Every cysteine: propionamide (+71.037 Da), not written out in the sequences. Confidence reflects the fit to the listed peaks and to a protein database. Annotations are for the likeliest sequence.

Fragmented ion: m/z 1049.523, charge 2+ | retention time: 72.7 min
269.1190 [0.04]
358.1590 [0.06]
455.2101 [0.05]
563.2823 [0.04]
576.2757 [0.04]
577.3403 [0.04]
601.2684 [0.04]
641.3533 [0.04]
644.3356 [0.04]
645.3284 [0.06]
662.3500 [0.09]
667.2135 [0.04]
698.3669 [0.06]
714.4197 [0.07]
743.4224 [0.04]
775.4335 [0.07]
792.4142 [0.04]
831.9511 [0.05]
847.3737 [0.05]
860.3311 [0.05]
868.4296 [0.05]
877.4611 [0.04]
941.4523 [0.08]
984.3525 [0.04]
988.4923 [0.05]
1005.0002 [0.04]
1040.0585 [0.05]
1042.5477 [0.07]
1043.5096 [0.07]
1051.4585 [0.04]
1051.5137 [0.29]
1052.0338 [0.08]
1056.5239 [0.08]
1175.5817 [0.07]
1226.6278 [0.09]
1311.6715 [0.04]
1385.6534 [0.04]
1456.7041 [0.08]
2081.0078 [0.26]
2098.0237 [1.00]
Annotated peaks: 358.1590 -> b3, 641.3533 -> b6, 698.3669 -> b7, 941.4523 -> y8, 1056.5239 -> b10, 1226.6278 -> y11, 2098.0237 -> precursor
Possible sequences:
  LEDVALGCLATSNTEYLSK (prob. 0.90)
Modified residues: only the fixed ones
Molecular formula: C90H148N22O33S
Calculated mass: 2097.0300 Da
Cleavages seen: 6 of 18
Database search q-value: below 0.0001
Species: Homo sapiens
Residues whose order the peaks leave open: L1-D3, V4-L6, L9-A10, S12-K19

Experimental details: The sample comes from Homo sapiens. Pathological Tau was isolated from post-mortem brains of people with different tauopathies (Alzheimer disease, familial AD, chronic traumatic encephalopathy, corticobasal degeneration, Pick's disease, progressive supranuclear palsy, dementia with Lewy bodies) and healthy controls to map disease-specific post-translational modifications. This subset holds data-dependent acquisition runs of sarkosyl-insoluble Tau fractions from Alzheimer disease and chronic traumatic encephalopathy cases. Sample details: material: cerebral cortex; clinical group: chronic traumatic encephalopathy; extract: sarkosyl-insoluble fraction. Digestion of the proteins employed trypsin. Instrument of acquisition: timsTOF Pro.